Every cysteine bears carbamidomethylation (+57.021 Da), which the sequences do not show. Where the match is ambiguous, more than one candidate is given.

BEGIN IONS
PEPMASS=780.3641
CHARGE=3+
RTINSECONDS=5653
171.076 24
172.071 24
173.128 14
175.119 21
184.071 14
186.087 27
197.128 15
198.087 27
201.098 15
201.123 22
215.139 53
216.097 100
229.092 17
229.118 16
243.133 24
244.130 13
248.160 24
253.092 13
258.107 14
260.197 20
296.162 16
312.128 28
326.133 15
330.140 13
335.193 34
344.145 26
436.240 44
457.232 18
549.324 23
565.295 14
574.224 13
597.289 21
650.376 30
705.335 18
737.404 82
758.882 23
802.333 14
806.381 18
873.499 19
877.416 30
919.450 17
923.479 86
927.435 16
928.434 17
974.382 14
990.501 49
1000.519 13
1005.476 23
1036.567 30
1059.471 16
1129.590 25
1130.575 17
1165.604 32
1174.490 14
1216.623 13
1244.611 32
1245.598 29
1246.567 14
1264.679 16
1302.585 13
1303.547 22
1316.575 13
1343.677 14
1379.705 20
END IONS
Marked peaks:
172.07  b(3)
198.09  internal GGT-H2O
201.10  a(4)
216.10  internal GGT
229.09  b(4)
248.16  y(2)
312.13  b(5)-H2O
326.13  internal DVE-H2O
330.14  b(5)
335.19  y(3)
344.15  internal DVE
436.24  y(4)
457.23  internal DVEI
549.32  y(5)
650.38  y(6)
737.40  y(7)
758.88  y(13)²⁺
919.45  y(16)²⁺
923.48  y(8)
1005.48  y(18)²⁺
1036.57  y(9)
1165.60  y(10)
1264.68  y(11)
1379.71  y(12)
Rank 1: GGGGTGDTGYHDVEIWSTLTSTK
How sure: 0.99
Mods: none
Calculated monoisotopic mass: 2338.0713 Da
Intensity explained: 49%
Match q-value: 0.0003
Observed mass: 2338.070 Da
Residues the ladder does not order: G6-D7, T8-Y10, T22-K23

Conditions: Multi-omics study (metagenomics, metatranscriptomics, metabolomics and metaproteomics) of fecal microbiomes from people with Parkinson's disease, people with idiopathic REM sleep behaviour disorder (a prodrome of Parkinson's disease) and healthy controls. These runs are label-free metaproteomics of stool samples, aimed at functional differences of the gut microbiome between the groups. Sample conditions: organism: human gut metagenome; material: feces. Digested with trypsin. Mass spectrometer: Q Exactive HF.